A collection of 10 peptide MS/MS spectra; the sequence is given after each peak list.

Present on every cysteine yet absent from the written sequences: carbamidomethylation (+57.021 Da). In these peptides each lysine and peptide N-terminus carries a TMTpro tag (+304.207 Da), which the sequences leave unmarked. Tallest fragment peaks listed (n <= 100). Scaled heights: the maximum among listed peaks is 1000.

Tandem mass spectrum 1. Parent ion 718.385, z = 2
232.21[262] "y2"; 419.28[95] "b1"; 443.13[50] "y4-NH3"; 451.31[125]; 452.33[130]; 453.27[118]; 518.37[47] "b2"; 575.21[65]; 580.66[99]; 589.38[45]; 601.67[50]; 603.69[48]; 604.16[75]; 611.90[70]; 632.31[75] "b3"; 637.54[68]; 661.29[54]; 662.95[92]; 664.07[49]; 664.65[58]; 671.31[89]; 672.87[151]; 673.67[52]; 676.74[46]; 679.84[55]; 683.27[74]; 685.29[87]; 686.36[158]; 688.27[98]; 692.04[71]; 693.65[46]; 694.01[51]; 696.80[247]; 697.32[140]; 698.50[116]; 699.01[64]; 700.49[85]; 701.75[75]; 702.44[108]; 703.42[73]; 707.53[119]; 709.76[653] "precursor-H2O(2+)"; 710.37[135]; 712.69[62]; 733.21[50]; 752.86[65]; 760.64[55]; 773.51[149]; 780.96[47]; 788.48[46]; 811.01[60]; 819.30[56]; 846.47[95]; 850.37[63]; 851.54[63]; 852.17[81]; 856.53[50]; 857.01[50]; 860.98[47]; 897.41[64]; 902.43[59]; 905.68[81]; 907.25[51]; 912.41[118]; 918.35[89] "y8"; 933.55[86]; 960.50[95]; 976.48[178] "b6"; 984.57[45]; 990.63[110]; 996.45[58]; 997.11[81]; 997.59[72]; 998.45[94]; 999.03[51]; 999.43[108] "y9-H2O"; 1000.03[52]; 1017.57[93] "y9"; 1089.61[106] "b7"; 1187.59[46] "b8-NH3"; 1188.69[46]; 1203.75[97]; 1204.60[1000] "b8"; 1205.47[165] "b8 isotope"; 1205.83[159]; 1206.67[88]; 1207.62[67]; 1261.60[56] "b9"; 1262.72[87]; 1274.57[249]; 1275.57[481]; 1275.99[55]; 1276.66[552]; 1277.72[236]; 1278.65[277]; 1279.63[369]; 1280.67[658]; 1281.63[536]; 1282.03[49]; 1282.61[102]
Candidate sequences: {"NVNCLALDGR": "almost certain"}
Chemical formula: C53[13C]7H103N17[15N]2O19S; Bond coverage: 7 of 9; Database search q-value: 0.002; Protein's organism: Homo sapiens

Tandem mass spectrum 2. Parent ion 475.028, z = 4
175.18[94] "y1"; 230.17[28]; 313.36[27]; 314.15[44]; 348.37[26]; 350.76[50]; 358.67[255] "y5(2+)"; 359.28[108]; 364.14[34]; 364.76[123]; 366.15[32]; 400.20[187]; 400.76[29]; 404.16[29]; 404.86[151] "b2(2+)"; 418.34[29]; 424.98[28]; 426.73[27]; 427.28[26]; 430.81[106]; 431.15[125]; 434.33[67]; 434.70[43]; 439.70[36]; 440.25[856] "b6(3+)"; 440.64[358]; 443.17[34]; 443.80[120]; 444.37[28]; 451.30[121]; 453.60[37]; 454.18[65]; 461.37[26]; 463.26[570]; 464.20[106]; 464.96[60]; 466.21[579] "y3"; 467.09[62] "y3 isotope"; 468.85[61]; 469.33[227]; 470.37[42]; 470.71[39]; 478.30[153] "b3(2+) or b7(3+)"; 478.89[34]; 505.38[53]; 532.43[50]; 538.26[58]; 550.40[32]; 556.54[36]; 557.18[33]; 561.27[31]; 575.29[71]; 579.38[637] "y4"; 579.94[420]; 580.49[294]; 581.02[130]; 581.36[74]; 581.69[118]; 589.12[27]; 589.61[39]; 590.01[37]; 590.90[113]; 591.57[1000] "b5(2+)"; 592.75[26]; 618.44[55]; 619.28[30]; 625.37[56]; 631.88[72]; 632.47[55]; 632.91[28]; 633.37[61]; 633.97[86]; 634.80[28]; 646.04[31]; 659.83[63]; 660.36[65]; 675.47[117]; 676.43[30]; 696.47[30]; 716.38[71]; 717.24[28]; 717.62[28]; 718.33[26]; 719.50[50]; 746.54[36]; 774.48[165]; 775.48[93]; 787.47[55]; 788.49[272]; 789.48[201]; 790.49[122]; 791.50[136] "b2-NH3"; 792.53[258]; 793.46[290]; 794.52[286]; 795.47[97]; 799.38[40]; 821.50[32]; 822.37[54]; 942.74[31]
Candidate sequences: {"KAFPEHLYQR": "almost certain"}
Chemical formula: C76[13C]14H139N19[15N]4O21; Bond coverage: 5 of 9; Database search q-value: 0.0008; Protein's organism: Homo sapiens

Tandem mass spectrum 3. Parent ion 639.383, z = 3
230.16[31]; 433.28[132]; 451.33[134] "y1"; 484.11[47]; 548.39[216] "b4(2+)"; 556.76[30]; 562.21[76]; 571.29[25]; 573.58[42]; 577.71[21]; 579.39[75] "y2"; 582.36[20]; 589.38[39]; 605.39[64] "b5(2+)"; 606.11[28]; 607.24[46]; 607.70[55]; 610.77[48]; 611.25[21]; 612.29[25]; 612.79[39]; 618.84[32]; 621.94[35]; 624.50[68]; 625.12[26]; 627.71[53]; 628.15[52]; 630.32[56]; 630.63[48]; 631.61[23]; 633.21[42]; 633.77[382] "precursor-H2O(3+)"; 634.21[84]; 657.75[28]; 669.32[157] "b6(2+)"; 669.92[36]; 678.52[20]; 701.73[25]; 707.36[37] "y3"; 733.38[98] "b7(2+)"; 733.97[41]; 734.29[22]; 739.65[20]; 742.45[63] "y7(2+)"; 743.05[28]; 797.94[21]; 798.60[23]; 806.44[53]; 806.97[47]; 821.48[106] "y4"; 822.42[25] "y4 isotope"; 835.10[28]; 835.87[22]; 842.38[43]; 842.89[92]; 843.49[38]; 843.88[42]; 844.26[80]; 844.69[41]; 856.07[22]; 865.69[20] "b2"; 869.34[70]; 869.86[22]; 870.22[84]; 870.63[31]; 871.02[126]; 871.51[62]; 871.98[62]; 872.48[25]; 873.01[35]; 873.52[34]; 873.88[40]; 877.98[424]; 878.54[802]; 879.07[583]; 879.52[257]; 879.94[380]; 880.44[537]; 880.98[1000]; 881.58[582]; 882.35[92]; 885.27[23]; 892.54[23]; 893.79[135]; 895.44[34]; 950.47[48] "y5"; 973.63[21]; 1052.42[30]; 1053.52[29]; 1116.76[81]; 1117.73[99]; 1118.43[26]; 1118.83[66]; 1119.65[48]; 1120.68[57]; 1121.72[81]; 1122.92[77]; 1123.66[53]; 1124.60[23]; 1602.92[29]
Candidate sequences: {"QKTENQQK": "highly likely"}
Chemical formula: C64[13C]21H145N17[15N]6O25; Bond coverage: 7 of 7; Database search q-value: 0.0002; Protein's organism: Homo sapiens

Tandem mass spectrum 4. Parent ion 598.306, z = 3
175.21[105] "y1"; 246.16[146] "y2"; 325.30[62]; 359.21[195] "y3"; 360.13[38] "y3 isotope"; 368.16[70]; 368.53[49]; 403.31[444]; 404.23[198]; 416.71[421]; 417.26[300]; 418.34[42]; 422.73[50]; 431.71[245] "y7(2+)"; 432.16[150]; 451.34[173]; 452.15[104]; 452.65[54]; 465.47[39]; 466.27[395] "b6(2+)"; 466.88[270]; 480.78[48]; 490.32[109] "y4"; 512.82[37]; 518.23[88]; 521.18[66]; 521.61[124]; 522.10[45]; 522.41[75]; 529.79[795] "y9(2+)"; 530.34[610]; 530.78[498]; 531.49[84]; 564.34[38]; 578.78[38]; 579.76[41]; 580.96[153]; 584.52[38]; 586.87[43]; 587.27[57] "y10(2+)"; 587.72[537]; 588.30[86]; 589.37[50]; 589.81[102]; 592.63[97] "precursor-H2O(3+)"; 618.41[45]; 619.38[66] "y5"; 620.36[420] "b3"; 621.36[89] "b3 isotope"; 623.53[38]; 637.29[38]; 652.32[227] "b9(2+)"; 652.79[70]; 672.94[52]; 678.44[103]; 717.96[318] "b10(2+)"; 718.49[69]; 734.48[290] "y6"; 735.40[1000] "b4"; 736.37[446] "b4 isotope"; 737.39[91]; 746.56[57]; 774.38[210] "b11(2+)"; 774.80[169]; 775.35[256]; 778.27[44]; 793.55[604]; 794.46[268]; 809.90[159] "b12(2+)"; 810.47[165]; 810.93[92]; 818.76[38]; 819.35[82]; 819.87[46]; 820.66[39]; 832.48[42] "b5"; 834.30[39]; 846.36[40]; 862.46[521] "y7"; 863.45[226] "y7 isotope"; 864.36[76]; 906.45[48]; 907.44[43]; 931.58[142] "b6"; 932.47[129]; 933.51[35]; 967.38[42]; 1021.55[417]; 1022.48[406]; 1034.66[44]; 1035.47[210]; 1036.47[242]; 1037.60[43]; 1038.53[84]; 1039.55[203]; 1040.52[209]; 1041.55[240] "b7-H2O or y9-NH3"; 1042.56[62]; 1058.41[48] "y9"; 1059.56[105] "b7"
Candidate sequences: {"DTVDPVQDEMLAR": "almost certain"}
Chemical formula: C69[13C]7H126N18[15N]2O27S; Bond coverage: 10 of 12; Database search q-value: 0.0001; Protein's organism: Homo sapiens

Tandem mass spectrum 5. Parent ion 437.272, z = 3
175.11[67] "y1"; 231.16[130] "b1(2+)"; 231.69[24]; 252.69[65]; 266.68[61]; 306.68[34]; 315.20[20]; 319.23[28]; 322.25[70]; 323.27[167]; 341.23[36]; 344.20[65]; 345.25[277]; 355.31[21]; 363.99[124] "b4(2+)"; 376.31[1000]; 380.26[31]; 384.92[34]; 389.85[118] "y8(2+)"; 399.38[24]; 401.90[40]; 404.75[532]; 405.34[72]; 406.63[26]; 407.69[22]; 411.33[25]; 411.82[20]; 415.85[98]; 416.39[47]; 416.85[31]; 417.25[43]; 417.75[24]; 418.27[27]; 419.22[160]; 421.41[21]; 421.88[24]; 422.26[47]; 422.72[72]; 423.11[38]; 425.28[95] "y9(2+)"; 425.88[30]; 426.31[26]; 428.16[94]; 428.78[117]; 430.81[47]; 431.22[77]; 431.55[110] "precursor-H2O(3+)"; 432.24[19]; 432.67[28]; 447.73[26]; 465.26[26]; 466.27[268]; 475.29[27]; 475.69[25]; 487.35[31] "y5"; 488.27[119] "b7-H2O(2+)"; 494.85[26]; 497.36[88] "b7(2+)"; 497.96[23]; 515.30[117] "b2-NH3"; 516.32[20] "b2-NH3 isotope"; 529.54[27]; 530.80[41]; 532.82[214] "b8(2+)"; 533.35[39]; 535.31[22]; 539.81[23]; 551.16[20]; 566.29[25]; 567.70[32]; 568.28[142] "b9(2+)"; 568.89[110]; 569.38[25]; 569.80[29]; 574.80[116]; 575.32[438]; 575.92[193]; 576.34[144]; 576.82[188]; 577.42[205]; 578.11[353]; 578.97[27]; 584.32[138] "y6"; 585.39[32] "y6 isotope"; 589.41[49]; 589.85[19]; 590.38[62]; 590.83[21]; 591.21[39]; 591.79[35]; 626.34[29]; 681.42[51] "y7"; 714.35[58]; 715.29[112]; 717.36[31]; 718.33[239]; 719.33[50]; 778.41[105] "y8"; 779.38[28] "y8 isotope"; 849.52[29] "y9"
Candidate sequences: {"RAPPPAVAAR": "almost certain"}
Chemical formula: C52[13C]7H101N17[15N]2O14; Bond coverage: 8 of 9; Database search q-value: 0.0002; Protein's organism: Homo sapiens

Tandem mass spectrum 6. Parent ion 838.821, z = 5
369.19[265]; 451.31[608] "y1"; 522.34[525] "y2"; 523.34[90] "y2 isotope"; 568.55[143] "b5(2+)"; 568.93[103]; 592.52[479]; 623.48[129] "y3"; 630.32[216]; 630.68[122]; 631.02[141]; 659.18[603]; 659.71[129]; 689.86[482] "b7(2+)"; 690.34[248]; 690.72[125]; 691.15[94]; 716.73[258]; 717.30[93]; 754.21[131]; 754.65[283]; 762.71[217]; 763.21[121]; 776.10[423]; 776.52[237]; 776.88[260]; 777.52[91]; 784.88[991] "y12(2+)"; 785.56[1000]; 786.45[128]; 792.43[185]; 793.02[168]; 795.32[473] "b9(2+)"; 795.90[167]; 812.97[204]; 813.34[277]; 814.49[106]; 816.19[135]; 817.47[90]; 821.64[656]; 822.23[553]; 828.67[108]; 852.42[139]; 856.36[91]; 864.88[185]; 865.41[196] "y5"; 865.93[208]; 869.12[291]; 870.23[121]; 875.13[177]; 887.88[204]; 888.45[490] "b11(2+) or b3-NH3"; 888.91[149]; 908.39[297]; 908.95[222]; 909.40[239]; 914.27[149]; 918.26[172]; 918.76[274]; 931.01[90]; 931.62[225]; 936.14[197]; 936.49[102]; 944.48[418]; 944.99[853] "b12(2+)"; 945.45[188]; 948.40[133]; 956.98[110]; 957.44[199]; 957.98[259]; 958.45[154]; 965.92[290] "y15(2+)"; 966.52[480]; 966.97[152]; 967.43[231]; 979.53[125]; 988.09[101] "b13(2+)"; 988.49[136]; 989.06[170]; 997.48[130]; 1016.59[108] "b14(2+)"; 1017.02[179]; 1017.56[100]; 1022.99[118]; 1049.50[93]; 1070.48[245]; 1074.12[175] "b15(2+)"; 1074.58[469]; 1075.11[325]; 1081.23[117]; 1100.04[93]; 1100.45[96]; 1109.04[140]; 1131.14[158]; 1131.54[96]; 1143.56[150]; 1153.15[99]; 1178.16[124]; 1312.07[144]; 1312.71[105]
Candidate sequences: {"KPADDQDPIDALSGDLDSCPSTTETSQNTAK": "almost certain"}
Chemical formula: C156[13C]21H288N40[15N]6O67S; Bond coverage: 13 of 30; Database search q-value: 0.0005; Protein's organism: Homo sapiens

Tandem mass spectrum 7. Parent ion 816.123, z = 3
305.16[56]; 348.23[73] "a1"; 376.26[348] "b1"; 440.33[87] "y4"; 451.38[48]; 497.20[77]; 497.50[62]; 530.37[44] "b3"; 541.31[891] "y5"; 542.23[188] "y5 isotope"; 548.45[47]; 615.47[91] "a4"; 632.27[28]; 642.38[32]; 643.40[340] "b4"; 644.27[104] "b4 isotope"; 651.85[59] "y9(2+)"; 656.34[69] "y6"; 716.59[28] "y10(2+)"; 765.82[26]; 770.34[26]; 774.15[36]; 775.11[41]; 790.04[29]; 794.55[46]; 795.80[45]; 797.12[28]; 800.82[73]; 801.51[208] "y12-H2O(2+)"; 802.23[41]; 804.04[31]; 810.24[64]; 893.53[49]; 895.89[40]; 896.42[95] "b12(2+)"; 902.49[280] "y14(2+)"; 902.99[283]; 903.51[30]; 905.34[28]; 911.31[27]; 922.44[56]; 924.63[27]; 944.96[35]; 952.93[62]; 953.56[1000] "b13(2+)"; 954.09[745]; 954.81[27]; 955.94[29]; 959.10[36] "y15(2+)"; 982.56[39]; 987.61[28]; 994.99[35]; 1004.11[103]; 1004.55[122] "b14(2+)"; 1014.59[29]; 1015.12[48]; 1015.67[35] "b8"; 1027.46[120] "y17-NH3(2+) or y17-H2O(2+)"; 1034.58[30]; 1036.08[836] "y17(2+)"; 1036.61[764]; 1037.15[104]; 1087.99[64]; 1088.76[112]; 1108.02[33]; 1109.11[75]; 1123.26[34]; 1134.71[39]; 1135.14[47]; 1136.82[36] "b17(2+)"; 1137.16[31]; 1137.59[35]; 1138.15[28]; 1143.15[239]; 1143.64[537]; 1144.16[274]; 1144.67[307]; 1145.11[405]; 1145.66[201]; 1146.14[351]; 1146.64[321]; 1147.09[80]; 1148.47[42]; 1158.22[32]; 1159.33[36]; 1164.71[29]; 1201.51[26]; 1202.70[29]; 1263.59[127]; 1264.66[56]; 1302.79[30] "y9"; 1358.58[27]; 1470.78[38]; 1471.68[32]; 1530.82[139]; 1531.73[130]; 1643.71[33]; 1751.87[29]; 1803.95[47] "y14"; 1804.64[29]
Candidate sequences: {"APGIPSGMETLKDTPAPR": "almost certain"}
Chemical formula: C95[13C]14H182N24[15N]4O32S; Bond coverage: 9 of 17; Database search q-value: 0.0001; Protein's organism: Homo sapiens

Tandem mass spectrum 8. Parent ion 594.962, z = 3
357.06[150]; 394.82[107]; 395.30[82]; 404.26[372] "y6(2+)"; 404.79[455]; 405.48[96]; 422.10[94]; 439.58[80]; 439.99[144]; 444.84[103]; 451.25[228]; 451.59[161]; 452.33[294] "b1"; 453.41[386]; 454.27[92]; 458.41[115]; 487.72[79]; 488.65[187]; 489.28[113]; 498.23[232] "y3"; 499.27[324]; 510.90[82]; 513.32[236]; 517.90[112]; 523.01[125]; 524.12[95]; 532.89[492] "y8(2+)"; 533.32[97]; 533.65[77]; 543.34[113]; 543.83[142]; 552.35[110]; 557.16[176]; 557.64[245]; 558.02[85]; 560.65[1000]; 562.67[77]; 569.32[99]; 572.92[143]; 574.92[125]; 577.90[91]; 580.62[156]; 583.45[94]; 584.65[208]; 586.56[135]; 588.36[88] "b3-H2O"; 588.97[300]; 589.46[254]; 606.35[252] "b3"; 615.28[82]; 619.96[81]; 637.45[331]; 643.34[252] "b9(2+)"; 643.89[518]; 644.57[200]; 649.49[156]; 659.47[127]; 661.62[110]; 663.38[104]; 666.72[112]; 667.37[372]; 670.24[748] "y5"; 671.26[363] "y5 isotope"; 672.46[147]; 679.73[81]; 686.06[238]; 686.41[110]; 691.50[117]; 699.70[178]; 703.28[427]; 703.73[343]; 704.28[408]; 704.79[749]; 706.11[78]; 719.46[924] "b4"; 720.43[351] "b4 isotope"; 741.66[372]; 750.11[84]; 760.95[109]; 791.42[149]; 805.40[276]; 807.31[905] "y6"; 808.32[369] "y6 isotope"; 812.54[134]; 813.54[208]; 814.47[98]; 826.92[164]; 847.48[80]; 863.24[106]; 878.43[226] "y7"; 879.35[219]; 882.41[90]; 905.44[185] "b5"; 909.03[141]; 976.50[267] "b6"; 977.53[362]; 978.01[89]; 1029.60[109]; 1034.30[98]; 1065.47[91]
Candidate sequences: {"FPGIWAHGDYCR": "almost certain"}
Chemical formula: C76[13C]7H116N20[15N]2O20S; Bond coverage: 7 of 11; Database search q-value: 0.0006; Protein's organism: Homo sapiens

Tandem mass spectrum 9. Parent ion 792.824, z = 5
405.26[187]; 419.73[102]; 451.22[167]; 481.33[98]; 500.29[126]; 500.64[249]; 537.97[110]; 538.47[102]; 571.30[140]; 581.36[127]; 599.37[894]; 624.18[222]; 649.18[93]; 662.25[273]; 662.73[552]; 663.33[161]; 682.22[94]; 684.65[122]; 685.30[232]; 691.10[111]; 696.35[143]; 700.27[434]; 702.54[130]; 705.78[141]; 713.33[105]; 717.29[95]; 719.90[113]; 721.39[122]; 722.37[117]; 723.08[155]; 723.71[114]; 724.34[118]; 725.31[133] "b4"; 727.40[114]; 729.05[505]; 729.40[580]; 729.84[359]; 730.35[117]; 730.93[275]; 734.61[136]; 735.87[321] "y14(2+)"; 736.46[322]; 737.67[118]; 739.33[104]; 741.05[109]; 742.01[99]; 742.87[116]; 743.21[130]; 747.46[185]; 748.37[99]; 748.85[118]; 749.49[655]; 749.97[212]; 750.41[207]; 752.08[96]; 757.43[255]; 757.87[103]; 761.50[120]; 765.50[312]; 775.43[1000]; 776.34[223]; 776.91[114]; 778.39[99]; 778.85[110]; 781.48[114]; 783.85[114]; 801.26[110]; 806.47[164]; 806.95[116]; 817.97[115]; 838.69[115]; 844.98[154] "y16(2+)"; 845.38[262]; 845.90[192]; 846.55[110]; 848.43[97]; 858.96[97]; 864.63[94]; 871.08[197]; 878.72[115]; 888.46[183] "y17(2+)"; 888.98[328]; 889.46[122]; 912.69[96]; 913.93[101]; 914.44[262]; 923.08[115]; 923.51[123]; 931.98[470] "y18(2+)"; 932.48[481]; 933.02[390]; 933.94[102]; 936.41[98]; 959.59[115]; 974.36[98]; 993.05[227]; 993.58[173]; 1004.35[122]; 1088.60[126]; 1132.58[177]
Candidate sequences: {"AFAMIIDKLEEDISSSMTNSTAASRPPVTLR": "highly likely"}
Chemical formula: C159[13C]14H289N41[15N]4O55S2; Bond coverage: 5 of 30; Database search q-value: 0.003; Protein's organism: Homo sapiens

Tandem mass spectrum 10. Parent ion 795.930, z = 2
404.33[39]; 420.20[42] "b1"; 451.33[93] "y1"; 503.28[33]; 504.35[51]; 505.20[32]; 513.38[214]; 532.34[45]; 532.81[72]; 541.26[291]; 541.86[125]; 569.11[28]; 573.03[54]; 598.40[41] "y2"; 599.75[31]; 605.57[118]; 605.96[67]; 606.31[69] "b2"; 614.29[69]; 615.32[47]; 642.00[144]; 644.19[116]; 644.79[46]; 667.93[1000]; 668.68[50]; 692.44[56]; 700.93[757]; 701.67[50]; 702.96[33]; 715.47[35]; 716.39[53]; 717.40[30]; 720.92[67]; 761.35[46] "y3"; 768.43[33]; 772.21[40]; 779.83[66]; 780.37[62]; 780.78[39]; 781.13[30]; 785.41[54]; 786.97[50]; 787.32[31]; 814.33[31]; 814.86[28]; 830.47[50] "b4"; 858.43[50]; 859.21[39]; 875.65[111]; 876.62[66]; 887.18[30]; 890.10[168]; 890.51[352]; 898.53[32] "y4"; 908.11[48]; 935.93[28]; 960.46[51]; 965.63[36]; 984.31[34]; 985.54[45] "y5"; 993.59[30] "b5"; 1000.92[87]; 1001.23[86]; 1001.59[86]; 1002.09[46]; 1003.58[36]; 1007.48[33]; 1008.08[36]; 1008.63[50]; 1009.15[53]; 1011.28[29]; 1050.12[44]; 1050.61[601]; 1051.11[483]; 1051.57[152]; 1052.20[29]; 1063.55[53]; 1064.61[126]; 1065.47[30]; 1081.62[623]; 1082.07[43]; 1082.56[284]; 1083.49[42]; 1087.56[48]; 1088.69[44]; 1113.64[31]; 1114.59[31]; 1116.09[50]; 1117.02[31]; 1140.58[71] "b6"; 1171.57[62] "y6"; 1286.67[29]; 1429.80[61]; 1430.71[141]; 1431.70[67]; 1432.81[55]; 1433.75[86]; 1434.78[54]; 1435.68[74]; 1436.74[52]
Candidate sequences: {"DWSHYFK": "highly likely"}
Chemical formula: C64[13C]14H109N13[15N]4O18; Bond coverage: 6 of 6; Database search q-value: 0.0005; Protein's organism: Homo sapiens

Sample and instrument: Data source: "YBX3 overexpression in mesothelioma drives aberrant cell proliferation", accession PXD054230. The specimen is from Homo sapiens. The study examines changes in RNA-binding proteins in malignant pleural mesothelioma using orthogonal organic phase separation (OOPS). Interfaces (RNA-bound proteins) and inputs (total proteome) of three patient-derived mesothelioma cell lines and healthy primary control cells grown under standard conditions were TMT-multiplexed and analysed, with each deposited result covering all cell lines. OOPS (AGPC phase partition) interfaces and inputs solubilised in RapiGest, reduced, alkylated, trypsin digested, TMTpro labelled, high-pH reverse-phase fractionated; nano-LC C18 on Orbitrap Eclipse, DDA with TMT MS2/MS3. Proteolysis was carried out with trypsin. Which fragmentation method? CID. MS2 resolution: low (0.5 m/z tolerance).